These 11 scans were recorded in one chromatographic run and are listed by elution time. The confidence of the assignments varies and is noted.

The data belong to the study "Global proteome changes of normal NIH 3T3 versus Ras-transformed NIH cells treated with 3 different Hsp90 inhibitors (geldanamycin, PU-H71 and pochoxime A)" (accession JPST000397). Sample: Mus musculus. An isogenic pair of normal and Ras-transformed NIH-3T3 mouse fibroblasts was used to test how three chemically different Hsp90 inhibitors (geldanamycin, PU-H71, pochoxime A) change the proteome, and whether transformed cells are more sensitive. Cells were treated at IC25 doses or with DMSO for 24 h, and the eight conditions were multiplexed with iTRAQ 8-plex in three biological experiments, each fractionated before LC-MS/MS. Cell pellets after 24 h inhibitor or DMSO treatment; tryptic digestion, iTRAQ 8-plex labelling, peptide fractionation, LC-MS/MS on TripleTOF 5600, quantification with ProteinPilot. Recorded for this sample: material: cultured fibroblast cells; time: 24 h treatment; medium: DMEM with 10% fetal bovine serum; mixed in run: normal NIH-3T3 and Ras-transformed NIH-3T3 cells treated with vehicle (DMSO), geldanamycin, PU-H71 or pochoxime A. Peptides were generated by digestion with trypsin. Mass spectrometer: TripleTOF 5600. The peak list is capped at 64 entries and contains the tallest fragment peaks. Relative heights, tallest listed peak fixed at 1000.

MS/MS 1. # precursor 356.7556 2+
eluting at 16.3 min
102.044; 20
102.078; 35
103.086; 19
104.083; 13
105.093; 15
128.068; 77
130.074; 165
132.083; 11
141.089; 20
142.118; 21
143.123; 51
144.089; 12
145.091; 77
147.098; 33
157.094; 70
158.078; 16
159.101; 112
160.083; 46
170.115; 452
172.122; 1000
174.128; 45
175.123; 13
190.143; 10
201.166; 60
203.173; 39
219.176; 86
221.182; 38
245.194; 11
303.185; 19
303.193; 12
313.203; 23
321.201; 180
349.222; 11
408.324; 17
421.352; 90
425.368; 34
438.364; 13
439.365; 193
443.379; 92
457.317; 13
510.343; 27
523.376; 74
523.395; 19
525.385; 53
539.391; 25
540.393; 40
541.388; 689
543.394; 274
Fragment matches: none
Call: unassigned

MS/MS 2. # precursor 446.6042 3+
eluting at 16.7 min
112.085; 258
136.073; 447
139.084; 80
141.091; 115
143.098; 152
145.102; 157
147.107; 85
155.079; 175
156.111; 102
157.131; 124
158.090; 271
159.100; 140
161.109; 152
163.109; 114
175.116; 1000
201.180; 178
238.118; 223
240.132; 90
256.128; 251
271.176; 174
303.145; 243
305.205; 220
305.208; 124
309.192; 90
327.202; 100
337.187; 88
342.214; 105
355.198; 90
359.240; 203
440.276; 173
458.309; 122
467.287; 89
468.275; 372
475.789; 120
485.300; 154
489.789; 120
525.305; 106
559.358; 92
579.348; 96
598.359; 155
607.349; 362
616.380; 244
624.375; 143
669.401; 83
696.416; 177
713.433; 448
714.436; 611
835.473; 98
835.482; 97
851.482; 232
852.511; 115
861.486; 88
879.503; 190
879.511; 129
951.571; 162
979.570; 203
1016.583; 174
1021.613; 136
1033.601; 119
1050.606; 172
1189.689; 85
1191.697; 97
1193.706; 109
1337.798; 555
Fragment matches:
136.073 imm Y
158.090 y1-NH3
175.116 y1
238.118 internal-PGT-H2O
256.128 internal-PGT
271.176 y2-NH3
342.214 y3-NH3
355.198 internal-PGTV
359.240 y3
440.276 parent-H2O^3
458.309 y4
468.275 b1
489.789 b6^2
525.305 b7^2
559.358 y5
598.359 y6-H2O
607.349 b2-NH3
616.380 y6
624.375 b2
696.416 y7-NH3
713.433 y7
714.436 y7 iso1
852.511 y8-NH3
861.486 b5-H2O
879.503 b5
Call: [iTRAQ8plex]-YRPGTVALR picked at isotope +1, 0.90
Calculated monoisotopic mass: 1335.7930 Da | Matched intensity: 52%

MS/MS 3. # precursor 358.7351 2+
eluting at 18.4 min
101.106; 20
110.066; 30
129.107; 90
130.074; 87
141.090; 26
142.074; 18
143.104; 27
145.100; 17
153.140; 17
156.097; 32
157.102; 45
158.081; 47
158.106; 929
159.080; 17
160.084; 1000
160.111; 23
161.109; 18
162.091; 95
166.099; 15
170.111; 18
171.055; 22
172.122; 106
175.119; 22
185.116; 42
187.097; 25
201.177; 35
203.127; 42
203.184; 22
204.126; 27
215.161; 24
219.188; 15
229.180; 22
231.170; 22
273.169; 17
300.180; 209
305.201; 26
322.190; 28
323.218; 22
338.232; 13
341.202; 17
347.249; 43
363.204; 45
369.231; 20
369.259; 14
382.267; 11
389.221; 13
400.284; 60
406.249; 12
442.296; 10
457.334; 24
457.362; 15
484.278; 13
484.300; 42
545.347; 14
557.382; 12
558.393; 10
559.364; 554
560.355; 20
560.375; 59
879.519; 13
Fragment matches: none
Call: no reliable match

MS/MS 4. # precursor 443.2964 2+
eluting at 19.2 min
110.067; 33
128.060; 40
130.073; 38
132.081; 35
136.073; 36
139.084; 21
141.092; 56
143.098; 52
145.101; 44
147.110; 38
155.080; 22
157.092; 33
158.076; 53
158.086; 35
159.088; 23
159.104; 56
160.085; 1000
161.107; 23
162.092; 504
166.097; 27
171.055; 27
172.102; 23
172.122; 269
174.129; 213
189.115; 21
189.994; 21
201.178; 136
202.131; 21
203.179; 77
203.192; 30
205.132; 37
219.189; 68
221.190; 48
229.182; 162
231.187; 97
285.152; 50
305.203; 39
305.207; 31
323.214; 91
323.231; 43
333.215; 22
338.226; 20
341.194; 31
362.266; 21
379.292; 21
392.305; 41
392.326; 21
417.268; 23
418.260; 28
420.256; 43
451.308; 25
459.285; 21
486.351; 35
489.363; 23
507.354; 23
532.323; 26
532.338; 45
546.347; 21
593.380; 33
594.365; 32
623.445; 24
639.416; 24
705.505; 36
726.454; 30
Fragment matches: none
Call: not identified

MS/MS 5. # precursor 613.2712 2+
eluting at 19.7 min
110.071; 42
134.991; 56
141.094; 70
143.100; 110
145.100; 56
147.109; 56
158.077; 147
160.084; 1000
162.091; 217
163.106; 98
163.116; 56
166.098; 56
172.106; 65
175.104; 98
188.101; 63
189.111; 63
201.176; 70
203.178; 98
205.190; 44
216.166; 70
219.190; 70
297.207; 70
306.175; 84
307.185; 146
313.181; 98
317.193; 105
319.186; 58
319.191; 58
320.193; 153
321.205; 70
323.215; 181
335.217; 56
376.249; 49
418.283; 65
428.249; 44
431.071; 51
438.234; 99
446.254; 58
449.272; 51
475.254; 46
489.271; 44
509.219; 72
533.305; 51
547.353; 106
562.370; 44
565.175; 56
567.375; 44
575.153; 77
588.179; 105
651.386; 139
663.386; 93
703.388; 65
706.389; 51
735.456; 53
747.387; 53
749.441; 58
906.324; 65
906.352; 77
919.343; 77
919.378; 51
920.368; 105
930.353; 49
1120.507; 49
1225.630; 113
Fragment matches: none
Call: none found

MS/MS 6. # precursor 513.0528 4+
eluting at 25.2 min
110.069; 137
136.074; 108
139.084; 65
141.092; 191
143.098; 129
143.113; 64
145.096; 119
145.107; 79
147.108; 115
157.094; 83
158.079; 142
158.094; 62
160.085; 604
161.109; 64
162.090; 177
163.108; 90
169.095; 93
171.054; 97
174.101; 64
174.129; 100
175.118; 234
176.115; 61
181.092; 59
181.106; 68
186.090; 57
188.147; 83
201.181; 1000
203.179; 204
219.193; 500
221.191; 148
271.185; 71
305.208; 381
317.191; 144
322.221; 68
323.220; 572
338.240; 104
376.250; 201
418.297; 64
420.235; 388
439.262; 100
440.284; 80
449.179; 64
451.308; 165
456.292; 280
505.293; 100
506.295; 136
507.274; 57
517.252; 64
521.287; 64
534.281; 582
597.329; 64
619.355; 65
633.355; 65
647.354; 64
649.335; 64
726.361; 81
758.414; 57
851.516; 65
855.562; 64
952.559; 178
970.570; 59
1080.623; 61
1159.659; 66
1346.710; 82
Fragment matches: none
Call: unidentified

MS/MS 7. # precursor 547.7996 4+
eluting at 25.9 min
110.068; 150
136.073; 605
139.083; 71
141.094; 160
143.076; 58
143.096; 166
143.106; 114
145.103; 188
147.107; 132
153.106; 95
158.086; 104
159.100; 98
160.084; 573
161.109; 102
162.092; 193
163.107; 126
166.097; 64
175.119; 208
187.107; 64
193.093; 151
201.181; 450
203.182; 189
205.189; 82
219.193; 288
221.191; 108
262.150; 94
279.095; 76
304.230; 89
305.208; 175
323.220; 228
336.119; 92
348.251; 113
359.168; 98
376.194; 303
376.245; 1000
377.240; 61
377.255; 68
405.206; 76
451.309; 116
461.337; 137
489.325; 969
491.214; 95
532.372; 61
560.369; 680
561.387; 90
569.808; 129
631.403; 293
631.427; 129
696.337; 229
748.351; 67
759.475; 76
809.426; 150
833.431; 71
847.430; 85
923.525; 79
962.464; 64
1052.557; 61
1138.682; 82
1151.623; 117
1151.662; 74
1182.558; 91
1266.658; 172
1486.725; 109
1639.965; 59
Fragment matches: none
Call: not identified

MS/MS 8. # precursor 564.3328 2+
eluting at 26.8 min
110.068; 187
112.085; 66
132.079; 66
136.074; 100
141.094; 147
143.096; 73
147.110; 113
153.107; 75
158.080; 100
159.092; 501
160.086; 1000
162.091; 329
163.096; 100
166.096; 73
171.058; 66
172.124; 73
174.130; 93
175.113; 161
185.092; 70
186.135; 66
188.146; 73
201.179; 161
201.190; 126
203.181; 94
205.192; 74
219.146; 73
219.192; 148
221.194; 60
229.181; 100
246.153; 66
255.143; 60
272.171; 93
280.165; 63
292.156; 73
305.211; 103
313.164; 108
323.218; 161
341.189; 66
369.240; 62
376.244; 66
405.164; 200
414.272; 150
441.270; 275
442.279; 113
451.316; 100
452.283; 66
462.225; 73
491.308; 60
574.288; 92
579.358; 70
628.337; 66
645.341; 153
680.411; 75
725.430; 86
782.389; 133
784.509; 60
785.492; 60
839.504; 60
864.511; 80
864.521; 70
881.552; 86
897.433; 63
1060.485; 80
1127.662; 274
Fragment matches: none
Call: none found

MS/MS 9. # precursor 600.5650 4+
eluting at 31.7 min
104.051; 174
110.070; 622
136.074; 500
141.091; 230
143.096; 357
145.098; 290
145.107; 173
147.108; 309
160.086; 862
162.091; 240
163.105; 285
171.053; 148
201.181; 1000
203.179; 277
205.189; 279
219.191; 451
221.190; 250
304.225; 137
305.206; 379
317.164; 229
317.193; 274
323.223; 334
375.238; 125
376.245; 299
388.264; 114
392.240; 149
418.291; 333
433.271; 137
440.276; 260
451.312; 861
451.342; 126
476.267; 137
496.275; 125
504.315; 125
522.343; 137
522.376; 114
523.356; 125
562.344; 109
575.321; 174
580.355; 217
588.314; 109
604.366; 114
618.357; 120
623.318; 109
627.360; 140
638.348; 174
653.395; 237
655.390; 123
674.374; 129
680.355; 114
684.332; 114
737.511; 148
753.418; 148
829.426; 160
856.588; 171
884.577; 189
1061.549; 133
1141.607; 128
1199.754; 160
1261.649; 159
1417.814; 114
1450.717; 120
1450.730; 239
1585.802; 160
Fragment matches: none
Call: not identified

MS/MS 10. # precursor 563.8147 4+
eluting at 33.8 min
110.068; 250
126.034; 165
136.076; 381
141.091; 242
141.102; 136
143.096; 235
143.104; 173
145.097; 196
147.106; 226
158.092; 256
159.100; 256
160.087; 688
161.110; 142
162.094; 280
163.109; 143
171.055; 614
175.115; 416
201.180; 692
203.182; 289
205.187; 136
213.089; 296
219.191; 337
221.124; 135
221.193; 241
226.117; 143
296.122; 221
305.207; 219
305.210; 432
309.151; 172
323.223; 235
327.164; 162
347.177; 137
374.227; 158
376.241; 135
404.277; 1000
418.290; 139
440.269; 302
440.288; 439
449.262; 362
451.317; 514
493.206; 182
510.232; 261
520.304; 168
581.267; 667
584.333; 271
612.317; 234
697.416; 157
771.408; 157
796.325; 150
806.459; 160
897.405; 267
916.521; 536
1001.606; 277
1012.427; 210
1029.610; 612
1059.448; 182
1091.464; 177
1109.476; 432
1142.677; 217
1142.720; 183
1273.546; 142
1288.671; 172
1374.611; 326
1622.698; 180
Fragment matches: none
Call: unknown

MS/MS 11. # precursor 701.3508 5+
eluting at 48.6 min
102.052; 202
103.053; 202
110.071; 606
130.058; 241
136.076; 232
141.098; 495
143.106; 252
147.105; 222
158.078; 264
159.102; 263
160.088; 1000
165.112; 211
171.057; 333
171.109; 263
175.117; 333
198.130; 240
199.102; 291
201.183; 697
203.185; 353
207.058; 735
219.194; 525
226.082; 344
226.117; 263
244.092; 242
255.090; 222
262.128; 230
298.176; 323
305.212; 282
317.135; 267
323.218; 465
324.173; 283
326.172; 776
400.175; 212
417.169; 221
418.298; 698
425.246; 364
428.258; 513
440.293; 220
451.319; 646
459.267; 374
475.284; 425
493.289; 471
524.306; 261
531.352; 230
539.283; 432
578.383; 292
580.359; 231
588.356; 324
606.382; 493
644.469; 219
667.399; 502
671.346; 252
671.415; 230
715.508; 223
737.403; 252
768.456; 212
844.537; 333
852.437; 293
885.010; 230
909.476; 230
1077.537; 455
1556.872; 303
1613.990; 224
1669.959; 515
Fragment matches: none
Call: no reliable match